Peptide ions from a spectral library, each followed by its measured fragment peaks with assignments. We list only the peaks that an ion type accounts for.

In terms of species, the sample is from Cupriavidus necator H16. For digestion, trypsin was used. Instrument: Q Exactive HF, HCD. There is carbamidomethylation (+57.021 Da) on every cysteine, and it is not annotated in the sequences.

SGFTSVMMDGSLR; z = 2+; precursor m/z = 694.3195
120.0811	100	immonium F
145.0608	4	b2
171.0766	5	int(TS-H2O)
175.1192	18	y1
189.0872	4	int(TS)
221.1287	5	int(FT-CO)
231.1134	5	int(FT-H2O)
249.1236	10	int(FT)
288.2032	6	y2
292.1293	21	b3
306.1448	5	int(GFT)
318.1458	4	int(SVM)
375.1665	9	b4-H2O
393.1770	13	b4
432.2566	36	y4
462.1984	11	b5-H2O
480.2092	4	b5
547.2840	17	y5
561.2674	11	b6-H2O
678.3253	39	y6
809.3651	99	y7
908.4332	40	y8
995.4656	55	y9
1096.5131	35	y10
Certainty: secure, 99%

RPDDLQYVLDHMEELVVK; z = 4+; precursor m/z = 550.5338
228.1702	3	y2-H2O
235.1441	18	int(YV-CO)
246.1815	19	y2
253.0934	6	int(DH)
254.1613	4	b2
263.1392	8	int(YV)
299.1528	3	b5++
345.2501	3	y3
363.1821	4	b6++
366.1774	4	int(LDH)
369.1885	6	b3
458.3343	4	y4
484.2151	100	b4
492.7630	16	y8++
569.3043	4	a5
587.3780	3	y5
597.2990	44	b5
597.8137	4	y10-H2O++
606.8184	31	y10++
656.3527	24	y11++
697.3642	5	a6
716.4188	7	y6
725.3580	37	b6
737.8845	28	y12++
793.4001	13	y13-NH3++
847.4608	11	y7
860.4285	3	a7
871.3978	3	b14++
888.4223	10	b7
984.5191	7	y8
1099.5464	9	y9
1212.6278	6	y10
Certainty: secure, 99%

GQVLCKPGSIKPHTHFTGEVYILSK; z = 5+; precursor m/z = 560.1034
216.1343	18	y2-H2O
234.1448	94	y2
285.1558	41	b3
312.1921	17	y5++
347.2288	100	y3
460.3129	79	y4
483.2922	18	int(PGSIK)
623.3764	94	y5
692.3550	51	b19+++
704.3802	34	y19+++
704.7150	50	y19+++ isotope
722.4457	34	y6
747.0798	27	y20+++
800.4235	31	y21+++
800.7581	49	y21+++ isotope
814.9258	33	y14++
908.5061	42	y8
1009.5580	35	y9
1038.0286	22	b19++
1056.0668	46	y19++
1056.5710	68	y19++ isotope
1156.6282	17	y10
Certainty: secure, 99%

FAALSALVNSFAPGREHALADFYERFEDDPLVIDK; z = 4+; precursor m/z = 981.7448
272.1594	9	int(ALS)
290.1497	100	b3
343.1978	6	int(AALS)
375.2190	23	y3
403.2334	10	b4
448.2183	7	int(VNSF)
472.2497	8	b5-H2O
474.2942	8	y4
490.2647	6	b5
543.2925	12	b6-H2O
561.3021	15	b6
684.4290	64	y6
799.4549	20	y7
893.4382	15	y14++
911.4502	17	y23+++
935.1284	8	y24+++
984.1522	7	y25+++
1013.1626	9	y26+++
1051.1758	40	y27+++
1078.5275	11	y18++
1084.1978	49	y28+++
1121.8951	35	y29+++
1145.5725	39	y30+++
1174.5847	84	y31+++
1212.2789	26	y32+++
1235.9491	23	y33+++
1259.9680	9	b34+++
Certainty: secure, 99%

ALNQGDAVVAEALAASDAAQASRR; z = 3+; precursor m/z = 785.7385
171.1128	2	int(AV)
175.1190	4	y1
185.1285	15	b2
228.1343	3	int(LN)
243.1088	15	int(NQ)
299.1711	8	b3
301.1145	2	int(QGD)
380.2140	4	y7++
415.1566	3	int(NQGD)
427.2299	3	b4
484.2529	2	b5
552.2820	2	y11++
582.2530	2	b6-NH3
608.8197	2	y12++
644.3398	6	y13++
653.2905	2	b7-NH3
708.8635	8	y14++
744.3814	32	y15++
752.3598	2	b8-NH3
759.4215	10	y7
780.0641	4	parent-NH3+++
793.9156	63	y16++
843.4498	33	y17++
878.9680	38	y18++
936.4820	27	y19++
944.4554	2	y9-NH3
955.9886	4	y20-H2O++
964.9927	100	y20++
1020.0183	3	y21-H2O++
1020.5101	13	y21-NH3++
1029.0229	28	y21++
1068.5245	5	b11
1077.5300	6	y22-NH3++
1086.0436	22	y22++
Certainty: secure, 99%